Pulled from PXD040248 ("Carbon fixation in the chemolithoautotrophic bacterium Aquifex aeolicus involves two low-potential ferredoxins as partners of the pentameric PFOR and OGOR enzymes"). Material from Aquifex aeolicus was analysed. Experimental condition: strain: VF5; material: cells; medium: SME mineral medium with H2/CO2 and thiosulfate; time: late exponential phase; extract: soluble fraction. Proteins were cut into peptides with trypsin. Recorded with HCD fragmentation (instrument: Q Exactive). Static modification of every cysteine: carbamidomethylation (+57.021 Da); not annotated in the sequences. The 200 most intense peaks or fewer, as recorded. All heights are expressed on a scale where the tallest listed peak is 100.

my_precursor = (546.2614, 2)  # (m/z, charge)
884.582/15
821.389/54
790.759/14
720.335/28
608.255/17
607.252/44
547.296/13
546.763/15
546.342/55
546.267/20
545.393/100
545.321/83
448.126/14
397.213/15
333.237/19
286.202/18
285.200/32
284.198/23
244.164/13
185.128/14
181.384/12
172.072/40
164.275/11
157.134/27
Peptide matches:
1. GNVTIGENCK, 90%
PTMs: only the fixed ones
Elemental formula: C43H74N14O17S
Precursor mass error: +0.5 ppm
Matched intensity: 26%
Bonds covered: 4 of 9
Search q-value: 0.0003
From protein: Acyl-[acyl-carrier-protein]--UDP-N-acetylglucosamine O-acyltransferase (lpxA, O66862)
Protein positions: 47-56
Observed mass: 1090.508 Da
Order taken from the database: G1-N2, G6-K10
What each peak is: 172.072 b2+, 607.252 y5+, 608.255 y5+ iso1, 720.335 y6+, 821.389 y7+